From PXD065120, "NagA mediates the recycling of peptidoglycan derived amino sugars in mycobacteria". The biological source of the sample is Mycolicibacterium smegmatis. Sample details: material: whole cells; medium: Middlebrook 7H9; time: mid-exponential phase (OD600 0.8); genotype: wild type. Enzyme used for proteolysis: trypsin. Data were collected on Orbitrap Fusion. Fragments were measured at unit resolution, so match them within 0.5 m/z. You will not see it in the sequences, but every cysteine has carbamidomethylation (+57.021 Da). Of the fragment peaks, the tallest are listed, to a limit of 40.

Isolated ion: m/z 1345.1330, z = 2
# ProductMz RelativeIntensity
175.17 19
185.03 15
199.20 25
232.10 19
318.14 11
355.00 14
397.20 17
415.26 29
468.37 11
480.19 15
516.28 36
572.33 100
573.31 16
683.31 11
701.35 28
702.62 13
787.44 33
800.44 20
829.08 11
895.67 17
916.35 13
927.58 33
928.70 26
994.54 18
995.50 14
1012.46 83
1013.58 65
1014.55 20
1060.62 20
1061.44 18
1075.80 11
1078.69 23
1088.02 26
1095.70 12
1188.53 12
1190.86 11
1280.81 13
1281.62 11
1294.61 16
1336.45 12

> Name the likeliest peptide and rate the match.
TPSETPSSITVDDTYTGHVEPGTAAR (99%)

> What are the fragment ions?
- y1, 175.17
- b2, 199.20
- b4-H2O, 397.20
- b4, 415.26
- b5, 516.28
- y6, 572.33
- y6 isotope, 573.31
- y7-H2O or b7-NH3, 683.31
- y7, 701.35
- b8, 787.44
- y8, 800.44
- y17^2+, 895.67
- y10, 994.54
- y10 isotope, 995.50
- y21-H2O^2+ or y11-NH3, 1078.69
- y21^2+, 1088.02
- y11, 1095.70
- y25^2+, 1294.61
- precursor-H2O^2+, 1336.45

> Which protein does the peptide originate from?
Beta-lactamase-like protein (MSMEI_3721, I7FFF0), residues 55 to 80; it is shared, with other genes numbering 1.

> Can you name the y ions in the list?
y1, y6, y7, y8, y10, y11, y17, y21 and y25.

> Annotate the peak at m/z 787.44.
Ion b8 is the peak at m/z 787.44: the first 8 residues (TPSETPSS), charge 1+.